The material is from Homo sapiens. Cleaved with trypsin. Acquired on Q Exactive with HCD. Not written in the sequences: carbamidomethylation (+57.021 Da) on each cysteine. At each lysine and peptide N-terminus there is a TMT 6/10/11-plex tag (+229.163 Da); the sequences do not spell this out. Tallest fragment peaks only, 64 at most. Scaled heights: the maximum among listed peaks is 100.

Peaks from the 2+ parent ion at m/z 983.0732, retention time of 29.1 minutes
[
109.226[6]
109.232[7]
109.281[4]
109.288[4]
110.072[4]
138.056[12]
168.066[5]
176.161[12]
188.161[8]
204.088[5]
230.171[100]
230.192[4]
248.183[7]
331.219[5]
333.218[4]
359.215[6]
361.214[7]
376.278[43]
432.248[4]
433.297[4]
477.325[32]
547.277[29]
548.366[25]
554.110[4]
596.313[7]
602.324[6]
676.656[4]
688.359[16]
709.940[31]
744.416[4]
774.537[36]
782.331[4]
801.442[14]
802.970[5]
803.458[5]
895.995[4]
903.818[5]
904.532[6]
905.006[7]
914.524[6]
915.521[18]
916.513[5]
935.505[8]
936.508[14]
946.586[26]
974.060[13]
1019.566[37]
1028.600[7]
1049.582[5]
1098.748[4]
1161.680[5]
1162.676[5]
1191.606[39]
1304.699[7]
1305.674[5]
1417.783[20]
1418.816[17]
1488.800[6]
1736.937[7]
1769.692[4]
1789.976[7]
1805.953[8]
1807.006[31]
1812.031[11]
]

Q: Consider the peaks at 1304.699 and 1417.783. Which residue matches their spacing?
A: Between the peaks lies a gap of 113.084, matching leucine or isoleucine (L/I), for which the residue mass is 113.084.

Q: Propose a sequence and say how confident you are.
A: MADKDGDLIATK
Confidence: secure, 99%

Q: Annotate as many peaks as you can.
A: 230.171: tag ion | 333.218: a1 | 361.214: b1 | 376.278: y1 | 432.248: b2 | 477.325: y2 | 547.277: b3 | 548.366: y3 | 596.313: b7 2+ | 709.940: y9 2+ | 774.537: y5 | 802.970: y11 2+ | 904.532: b4 | 946.586: y7 | 974.060: parent-H2O 2+ | 1019.566: b5 | 1191.606: b7 | 1304.699: b8 | 1417.783: b9 | 1488.800: b10

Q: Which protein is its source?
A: Calumenin (CALU, O43852), residues 162 to 173.

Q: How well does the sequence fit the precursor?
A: The error is +5.0 ppm relative to the theoretical m/z of 983.0683.

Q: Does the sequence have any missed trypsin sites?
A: The enzyme failed to cut after K4, giving a count of 1.